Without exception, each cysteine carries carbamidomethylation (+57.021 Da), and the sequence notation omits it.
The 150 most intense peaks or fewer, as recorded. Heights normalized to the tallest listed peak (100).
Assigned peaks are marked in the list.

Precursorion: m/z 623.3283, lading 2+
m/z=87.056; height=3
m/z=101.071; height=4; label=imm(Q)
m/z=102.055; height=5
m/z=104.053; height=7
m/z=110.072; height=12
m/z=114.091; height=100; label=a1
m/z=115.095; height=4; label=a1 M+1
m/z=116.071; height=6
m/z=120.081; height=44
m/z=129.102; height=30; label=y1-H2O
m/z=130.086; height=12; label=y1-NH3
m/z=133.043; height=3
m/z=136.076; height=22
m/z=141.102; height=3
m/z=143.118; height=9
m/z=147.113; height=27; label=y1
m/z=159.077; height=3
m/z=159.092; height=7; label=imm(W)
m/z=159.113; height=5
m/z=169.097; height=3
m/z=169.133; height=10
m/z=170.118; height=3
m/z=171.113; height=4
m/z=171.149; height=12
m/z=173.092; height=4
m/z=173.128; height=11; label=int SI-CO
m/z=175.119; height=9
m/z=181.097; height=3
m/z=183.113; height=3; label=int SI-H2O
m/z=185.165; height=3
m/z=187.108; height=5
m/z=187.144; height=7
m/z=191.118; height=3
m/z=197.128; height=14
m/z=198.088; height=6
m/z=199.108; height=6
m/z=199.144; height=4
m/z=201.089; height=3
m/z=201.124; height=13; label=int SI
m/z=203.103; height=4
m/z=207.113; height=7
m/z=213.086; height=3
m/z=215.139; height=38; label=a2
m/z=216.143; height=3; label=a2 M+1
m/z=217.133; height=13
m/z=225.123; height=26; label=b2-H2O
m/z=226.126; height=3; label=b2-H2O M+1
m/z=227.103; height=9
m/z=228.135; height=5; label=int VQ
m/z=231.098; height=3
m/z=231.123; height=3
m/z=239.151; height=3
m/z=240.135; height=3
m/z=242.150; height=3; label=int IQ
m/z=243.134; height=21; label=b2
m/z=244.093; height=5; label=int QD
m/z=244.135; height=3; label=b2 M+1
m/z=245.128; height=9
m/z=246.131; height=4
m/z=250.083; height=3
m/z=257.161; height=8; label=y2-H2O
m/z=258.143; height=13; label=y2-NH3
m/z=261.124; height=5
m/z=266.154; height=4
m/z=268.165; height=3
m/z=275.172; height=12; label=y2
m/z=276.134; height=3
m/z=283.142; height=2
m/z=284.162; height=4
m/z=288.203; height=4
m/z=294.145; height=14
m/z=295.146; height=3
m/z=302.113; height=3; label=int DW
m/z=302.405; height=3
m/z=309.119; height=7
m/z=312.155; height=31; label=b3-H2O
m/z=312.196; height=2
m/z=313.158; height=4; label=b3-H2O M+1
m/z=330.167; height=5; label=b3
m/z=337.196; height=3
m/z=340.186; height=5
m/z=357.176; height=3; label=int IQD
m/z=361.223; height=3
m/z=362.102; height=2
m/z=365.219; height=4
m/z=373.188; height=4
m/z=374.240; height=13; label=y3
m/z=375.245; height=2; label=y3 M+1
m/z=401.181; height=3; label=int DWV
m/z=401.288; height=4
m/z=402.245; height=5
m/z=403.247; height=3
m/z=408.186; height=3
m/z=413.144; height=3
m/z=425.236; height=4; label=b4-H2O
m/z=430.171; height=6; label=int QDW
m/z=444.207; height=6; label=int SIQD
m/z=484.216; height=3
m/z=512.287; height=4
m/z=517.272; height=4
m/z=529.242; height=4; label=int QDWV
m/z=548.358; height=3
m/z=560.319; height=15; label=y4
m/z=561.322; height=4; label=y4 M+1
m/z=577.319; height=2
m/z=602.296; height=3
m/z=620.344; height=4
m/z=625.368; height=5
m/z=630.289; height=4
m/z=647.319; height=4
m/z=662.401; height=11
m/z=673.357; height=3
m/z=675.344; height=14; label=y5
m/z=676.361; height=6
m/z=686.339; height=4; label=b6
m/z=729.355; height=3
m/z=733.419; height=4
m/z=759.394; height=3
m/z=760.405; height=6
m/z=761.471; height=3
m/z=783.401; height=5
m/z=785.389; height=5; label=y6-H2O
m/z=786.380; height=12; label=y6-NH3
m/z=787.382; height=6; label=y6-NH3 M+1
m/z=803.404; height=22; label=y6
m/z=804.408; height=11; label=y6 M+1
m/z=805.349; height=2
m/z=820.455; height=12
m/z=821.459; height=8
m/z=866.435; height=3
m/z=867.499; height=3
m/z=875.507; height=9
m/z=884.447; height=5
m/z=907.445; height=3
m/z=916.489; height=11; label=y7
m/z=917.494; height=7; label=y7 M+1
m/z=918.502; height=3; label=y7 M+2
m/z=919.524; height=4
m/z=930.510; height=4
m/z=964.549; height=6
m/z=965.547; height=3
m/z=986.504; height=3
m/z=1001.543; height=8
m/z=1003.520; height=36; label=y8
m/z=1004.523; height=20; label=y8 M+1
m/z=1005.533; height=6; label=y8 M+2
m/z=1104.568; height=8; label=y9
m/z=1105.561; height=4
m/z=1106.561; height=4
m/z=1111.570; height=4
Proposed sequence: [+42.0106]-VTSIQDWVQK
Conf.: fairly confident
Formula: C56H88N14O18; Calculated mass: 1244.6401 Da; Bond coverage: 9 of 9; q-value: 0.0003; Taxon: Homo sapiens; Residues whose order the peaks leave open: none

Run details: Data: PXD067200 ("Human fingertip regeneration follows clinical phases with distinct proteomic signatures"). Species of origin: Homo sapiens. Recorded for this sample: material: wound fluid; clinical group: fingertip amputation wound; treatment: silicone finger cap. enzyme=trypsin. The peptides were measured on Q Exactive HF.